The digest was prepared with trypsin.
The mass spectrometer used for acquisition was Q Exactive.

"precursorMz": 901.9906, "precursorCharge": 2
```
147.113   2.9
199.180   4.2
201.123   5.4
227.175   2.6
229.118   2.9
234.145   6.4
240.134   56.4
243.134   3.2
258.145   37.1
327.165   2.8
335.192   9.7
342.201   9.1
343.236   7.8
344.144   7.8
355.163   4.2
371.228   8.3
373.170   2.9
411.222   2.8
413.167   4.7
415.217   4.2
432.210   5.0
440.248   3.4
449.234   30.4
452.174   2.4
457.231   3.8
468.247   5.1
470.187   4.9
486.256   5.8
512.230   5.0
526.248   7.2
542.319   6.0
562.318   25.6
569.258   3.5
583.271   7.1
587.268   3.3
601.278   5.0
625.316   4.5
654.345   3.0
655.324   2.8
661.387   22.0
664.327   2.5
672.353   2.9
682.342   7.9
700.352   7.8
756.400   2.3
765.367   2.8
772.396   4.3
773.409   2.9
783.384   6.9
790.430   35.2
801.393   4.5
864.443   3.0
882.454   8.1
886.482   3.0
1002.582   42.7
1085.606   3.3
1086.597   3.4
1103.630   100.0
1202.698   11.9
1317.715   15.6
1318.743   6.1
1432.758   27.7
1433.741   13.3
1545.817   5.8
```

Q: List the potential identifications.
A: GSLLDDVTVIEVLNTSK
Assignment confidence: 0.99

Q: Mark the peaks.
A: 147.113 y(1); 234.145 y(2); 335.192 y(3); 449.234 y(4); 562.318 y(5); 661.387 y(6); 790.430 y(7); 1002.582 y(9); 1103.630 y(10); 1202.698 y(11); 1317.715 y(12); 1432.758 y(13); 258.145 b(3); 371.228 b(4); 486.256 b(5); 601.278 b(6); 700.352 b(7); 801.393 b(8); 432.210 y(4)-NH3; 886.482 y(8)-NH3; 1086.597 y(10)-NH3; 240.134 b(3)-H2O; 468.247 b(5)-H2O; 583.271 b(6)-H2O; 682.342 b(7)-H2O; 783.384 b(8)-H2O; 882.454 b(9)-H2O; 343.236 a(4); 672.353 a(7); 199.180 internal LL-CO; 201.123 internal SL; 227.175 internal LL; 229.118 internal LD; 243.134 internal IE; 342.201 internal LLD; 344.144 internal LDD; 415.217 internal DVTV; 457.231 internal LLDD

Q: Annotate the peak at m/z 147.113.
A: That peak, m/z 147.113, is y(1): the last residue (K), charge 1+.